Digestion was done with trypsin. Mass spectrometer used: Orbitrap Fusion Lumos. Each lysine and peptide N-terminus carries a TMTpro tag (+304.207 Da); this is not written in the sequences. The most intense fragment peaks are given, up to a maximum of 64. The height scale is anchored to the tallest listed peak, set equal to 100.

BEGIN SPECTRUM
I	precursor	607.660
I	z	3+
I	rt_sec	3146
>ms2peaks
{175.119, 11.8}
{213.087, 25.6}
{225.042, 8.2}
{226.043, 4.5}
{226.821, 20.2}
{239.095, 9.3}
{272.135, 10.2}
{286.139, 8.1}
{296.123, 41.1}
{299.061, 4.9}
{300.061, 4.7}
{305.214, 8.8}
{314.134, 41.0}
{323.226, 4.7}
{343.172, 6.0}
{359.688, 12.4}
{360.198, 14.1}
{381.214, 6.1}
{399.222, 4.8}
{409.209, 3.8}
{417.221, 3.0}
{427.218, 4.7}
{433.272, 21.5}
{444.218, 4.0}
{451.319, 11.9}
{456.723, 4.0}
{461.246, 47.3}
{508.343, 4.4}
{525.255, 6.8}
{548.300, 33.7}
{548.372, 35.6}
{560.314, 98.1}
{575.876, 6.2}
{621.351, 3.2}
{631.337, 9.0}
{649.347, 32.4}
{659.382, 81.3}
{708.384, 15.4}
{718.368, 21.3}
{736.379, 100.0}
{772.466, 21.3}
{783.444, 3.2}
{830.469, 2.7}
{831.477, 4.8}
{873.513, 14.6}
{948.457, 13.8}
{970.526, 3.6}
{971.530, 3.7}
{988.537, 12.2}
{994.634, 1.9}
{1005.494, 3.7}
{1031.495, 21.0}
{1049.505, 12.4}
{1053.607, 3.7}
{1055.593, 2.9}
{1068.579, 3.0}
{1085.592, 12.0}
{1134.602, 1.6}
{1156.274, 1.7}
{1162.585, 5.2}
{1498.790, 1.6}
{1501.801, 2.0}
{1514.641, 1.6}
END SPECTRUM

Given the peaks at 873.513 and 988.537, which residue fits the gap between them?
Observed difference: 115.024. Matching residue: aspartate (D). Residue mass: 115.027.

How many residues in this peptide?
It has 14 residues.

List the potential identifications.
{"QDTSPDTLVVTANR": "99%"}

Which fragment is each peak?
* 175.119 = y1
* 213.087 = PD internal
* 272.135 = y2-NH3
* 286.139 = TSP internal
* 296.123 = PDT-H2O internal
* 305.214 = intact tag
* 314.134 = PDT internal
* 343.172 = y3-NH3
* 360.198 = y3
* 427.218 = PDTL internal
* 433.272 = b1
* 444.218 = y4-NH3
* 461.246 = y4
* 548.300 = b2
* 560.314 = y5
* 621.351 = a3
* 631.337 = b3-H2O
* 649.347 = b3
* 659.382 = y6
* 708.384 = a4
* 718.368 = b4-H2O
* 736.379 = b4
* 772.466 = y7
* 873.513 = y8
* 948.457 = b6
* 970.526 = y9-H2O
* 971.530 = y9-H2O isotope
* 988.537 = y9
* 1031.495 = b7-H2O
* 1049.505 = b7
* 1085.592 = y10
* 1162.585 = b8

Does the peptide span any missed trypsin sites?
None were missed.

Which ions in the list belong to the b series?
b1, b2, b3, b4, b6, b7 and b8.

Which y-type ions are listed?
y1, y3, y4, y5, y6, y7, y8, y9 and y10.

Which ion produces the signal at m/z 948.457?
The ion b6 gives the peak at m/z 948.457; it corresponds to the first 6 residues (QDTSPD), charge 1+.